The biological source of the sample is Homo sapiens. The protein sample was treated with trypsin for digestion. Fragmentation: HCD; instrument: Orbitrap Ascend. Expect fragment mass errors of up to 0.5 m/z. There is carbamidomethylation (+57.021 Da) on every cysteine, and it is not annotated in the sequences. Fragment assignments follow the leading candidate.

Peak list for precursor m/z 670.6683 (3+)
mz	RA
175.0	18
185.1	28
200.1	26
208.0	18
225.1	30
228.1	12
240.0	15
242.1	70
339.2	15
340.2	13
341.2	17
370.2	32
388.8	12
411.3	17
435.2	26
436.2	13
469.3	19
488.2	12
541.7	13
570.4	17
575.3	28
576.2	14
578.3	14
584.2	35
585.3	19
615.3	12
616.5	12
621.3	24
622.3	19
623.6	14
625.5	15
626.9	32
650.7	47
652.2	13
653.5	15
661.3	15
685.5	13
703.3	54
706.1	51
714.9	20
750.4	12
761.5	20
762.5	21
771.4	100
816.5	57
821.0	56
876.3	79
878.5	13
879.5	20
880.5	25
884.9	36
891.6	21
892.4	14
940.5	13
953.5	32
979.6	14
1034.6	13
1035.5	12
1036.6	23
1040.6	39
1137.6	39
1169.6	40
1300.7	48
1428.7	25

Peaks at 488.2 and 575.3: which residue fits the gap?
For a gap of 87.1, the match is serine (S), with residue mass 87.0.

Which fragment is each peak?
y1+ +R[+10.0083] (185.1) | y4+ +TSD (488.2) | y5+ +S (575.3) | y6+ +Q (703.3) | y7+ +I (816.5) | y8+ +H (953.5) | y9+ +S (1040.6) | y10+ +E (1169.6) | y11+ +M (1300.7) | y11++ (650.7) | y12+ +Q (1428.7) | y12++ (714.9) | y13++ +L (771.4) | y14++ +V (821.0) | y15++ +Q (884.9) | b2+ +LQ (242.1) | b3+ +Q (370.2) | b4+ +V (469.3) | b2-NH3+ (225.1) | y5+ isotope (576.2)

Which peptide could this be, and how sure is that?
LQQVLQMESHIQSTSDR[+10.0083] (99%)

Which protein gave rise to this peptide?
Importin subunit beta-1 (KPNB1, Q14974), residues 558 to 574.

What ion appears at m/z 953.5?
The signal at m/z 953.5 corresponds to y8+, namely the last 8 residues (HIQSTSDR), charge 1+.

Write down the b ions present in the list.
b2, b3 and b4.